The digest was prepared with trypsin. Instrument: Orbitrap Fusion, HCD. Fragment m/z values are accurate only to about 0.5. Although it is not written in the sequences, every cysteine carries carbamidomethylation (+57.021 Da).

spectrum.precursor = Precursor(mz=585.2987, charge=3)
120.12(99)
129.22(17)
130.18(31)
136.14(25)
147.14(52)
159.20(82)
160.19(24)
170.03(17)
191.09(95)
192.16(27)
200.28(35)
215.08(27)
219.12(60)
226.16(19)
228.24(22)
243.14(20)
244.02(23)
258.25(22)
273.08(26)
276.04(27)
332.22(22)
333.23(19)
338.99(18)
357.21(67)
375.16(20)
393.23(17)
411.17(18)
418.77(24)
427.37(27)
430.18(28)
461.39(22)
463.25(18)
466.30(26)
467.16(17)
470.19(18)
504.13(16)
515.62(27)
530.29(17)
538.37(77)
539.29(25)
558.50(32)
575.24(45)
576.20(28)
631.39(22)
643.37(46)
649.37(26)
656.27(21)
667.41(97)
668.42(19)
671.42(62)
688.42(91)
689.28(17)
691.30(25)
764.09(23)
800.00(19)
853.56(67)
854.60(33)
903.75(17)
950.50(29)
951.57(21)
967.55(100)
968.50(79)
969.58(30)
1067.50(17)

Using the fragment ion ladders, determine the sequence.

Taking the precursor at m/z 585.2987 with its charge of 3+, we get a neutral mass of 1752.874 Da.

In the y series, reading runs from the C-terminus and begins at water plus a proton (19.018):
y1 147.14: +128.12 = K/Q
y3 375.16: +228.02 = possibly D + L/I, or E + V, or M + P, or N + N (order not shown)
y4 538.37: +163.21 = Y
y5 667.41: +129.04 = E
y6 853.56: +186.15 = W
y7 967.55: +113.99 = N
From the last y ion to the whole peptide (MH+): 786.33 = an unread stretch

b series | from N-terminus | start H+ (1.007):
b2 219.12: +218.11 = possibly A + F, or A + M(+15.99), or M + S (order not shown)
b3 332.22: +113.10 = L/I
b4 461.39: +129.17 = E
b5 575.24: +113.85 = N
b6 688.42: +113.18 = L/I

Given the precursor mass, the b ion at 688.42 and the y ion at 967.55 break bonds that are 98.92 apart: V

Sequence with mass gaps: <218.11>LENLVNWEY<228.02>(K/Q). L is written for L/I.

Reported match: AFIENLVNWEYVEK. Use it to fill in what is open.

The gap of 218.11 is AF, calculated 218.106.
The gap of 228.02 is VE, calculated 228.111.
Whole peptide: calculated 1752.872 Da, measured 1752.874.

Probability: 0.99
Ions assigned:
y7	967.55
immonium F	120.12
y5	667.41
a2	191.09
b6	688.42
immonium W	159.20
y4	538.37
y6	853.56
b6-NH3	671.42
b2	219.12
y1	147.14
b5	575.24
y6 M+1	854.60
y1-NH3	130.18
y7-NH3	950.50
y6^2	427.37
y5-H2O	649.37
y4 M+1	539.29
immonium Y	136.14
y2-H2O	258.25
b4	461.39
b3	332.22
y7-NH3 M+1	951.57
y3	375.16
y5 M+1	668.42
b6 M+1	689.28